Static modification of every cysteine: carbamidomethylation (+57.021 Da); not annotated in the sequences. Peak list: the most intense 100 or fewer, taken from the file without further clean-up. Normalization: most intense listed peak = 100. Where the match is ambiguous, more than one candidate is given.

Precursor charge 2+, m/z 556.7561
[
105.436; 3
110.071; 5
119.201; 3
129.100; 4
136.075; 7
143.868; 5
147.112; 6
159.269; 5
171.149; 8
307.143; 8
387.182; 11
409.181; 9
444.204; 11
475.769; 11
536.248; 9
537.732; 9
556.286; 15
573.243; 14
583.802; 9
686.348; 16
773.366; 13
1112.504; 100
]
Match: (pyro)-QDLSLEHCK
Chance of being right: 0.99
Mods: cyclisation to pyroglutamate on the N-terminus; Chemical formula: C46H73N13O17S; Calculated monoisotopic mass: 1111.4968 Da; Mass error: +0.8 ppm; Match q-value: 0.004; Observed mass: 1111.498 Da; Stretches of unproven order: Q1-L3, S4-L5
Peak identities:
147.112 → y1
307.143 → y2
444.204 → y3
573.243 → y4
773.366 → y6
387.182 → y6^2
129.100 → y1-H2O
1112.504 → precursor
110.071 → Imm-H

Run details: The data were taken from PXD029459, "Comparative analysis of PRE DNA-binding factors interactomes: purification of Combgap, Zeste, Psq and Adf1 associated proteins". Organism of origin: Drosophila melanogaster. Proteolysis was carried out with trypsin. Spectra were acquired on Orbitrap Fusion Lumos.